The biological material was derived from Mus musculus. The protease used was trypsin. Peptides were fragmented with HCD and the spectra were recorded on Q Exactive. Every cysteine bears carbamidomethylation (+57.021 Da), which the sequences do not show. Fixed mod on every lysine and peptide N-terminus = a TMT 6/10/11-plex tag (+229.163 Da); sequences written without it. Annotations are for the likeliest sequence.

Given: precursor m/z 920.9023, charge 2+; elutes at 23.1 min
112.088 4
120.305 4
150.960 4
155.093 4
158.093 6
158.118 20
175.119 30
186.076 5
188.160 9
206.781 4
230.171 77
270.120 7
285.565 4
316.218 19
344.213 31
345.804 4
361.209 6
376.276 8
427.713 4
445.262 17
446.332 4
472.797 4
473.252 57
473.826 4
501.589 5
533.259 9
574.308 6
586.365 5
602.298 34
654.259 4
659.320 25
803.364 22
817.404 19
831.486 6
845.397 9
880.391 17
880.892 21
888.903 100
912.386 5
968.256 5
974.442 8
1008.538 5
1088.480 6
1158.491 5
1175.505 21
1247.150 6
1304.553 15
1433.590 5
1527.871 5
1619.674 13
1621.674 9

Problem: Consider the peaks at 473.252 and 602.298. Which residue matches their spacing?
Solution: For a gap of 129.046, the match is glutamate (E), with residue mass 129.043.

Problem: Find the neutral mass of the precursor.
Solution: Mass (neutral) 1839.790 Da, computed as (m/z − 1.00728) × 2.

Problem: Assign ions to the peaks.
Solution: 175.119 is y1 +R, 344.213 is b1 +N, 473.252 is b2 +E, 602.298 is b3 +E, 659.320 is b4 +G, 845.397 is b5 +W, 974.442 is b6 +E, 1088.480 is b7 +N, 1175.505 is b8 +S, 1304.553 is b9 +E, 158.093 is y1-NH3, 803.364 is y8-CH4SO, 1433.590 is y13-CH4SO, 1158.491 is b8-NH3, 316.218 is a1, 445.262 is a2, 574.308 is a3, 817.404 is a5, 888.903 is precursor-CH4SO++, 912.386 is precursor-NH3++, 112.088 is immonium R-NH3, 230.171 is cleaved tag

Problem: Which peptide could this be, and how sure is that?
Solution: NEEGWENSEGM[Oxidation]ASR
Confidence: 0.99

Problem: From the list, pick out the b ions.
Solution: b1, b2, b3, b4, b5, b6, b7, b8 and b9.